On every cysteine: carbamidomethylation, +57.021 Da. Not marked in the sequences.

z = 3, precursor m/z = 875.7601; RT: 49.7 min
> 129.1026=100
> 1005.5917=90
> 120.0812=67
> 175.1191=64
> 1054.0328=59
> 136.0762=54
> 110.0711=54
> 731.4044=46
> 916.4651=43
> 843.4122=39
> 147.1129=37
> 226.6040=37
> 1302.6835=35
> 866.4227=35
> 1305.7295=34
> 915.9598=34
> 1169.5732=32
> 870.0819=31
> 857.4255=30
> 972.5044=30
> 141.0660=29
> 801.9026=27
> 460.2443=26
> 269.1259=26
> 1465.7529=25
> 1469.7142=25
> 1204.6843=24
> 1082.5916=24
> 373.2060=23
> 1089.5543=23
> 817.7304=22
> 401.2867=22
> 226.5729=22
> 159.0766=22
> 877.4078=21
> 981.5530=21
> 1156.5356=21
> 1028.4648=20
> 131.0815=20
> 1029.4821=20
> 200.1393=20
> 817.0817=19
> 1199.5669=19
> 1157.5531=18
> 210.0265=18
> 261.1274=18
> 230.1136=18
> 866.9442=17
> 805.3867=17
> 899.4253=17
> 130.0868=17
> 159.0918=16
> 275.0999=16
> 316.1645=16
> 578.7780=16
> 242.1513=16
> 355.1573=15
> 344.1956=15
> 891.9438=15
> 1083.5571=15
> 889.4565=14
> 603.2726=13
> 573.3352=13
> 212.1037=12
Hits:
1. IRMPTEDPTDEALKEFYESPEK (90%)
2. GTQCAYIVEHYGYTHLSAGDLLR at M+1 (5%)
The fragments do not clearly separate these candidates.
Chemical formula: C115H177N27O41S
Explained intensity: 28%
Backbone bonds with an ion: 8 of 21
Precursor neutral mass: 2624.258 Da
Fragment assignments (first sequence):
  147.1129 y1+
  373.2060 y3+
  460.2443 y4+
  899.4253 y7+
  1028.4648 y8+
  891.9438 y15++
  843.4122 b7+
  1156.5356 b10+
  578.7780 b10++
  1469.7142 b13+
  129.1026 y1-H2O+
  130.0868 y1-NH3+
  870.0819 precursor-NH3+++
  120.0812 Imm-F
  136.0762 Imm-Y

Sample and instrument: The material is from Arabidopsis thaliana. Sample conditions: strain: Col-0; genotype: wild type; treatment: 15N metabolic labelling. Enzymatic digestion was performed using trypsin. Tandem mass spectra were obtained on Orbitrap Exploris 240 by means of HCD fragmentation.